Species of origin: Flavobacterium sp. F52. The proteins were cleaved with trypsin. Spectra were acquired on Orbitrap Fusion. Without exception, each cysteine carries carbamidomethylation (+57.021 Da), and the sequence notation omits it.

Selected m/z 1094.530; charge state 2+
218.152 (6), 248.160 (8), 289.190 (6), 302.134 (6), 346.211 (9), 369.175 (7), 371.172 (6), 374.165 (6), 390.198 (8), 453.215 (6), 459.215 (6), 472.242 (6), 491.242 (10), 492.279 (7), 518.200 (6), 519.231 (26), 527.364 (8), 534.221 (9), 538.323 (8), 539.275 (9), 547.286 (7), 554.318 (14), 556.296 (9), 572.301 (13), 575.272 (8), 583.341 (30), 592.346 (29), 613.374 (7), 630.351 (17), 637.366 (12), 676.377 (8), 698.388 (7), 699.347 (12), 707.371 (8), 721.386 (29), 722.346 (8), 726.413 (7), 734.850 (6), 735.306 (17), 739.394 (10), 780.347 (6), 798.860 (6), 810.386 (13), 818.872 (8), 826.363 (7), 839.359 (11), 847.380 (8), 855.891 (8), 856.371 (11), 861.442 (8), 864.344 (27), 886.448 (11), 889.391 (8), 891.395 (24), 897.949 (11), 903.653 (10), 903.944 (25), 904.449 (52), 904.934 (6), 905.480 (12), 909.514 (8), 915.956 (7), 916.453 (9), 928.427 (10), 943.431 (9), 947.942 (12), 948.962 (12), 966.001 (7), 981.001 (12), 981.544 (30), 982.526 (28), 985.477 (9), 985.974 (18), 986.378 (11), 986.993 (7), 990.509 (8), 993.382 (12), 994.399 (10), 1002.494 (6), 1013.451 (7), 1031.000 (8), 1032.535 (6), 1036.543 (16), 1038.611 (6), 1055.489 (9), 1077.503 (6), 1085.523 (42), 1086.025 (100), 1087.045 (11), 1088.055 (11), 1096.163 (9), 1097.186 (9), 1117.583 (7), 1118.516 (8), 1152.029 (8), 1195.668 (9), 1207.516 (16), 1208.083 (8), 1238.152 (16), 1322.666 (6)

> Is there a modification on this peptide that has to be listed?
No modification to report.

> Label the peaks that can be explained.
390.198,int. FLE
519.231,b4
592.346,y5
721.386,y6
735.306,b6
798.860,b13²⁺
847.380,b14-NH3²⁺
855.891,b14²⁺
864.344,b7
891.395,b15²⁺
903.944,y15²⁺
904.449,y15²⁺+i
947.942,b16²⁺
981.544,y8
985.477,y16²⁺
985.974,y16²⁺+i
993.382,b8
1085.523,precursor-H2O²⁺
1086.025,precursor-NH3²⁺
1195.668,y10
1207.516,b10

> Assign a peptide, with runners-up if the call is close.
AFYHTDEETIFLENALFK
Estimated confidence: 0.99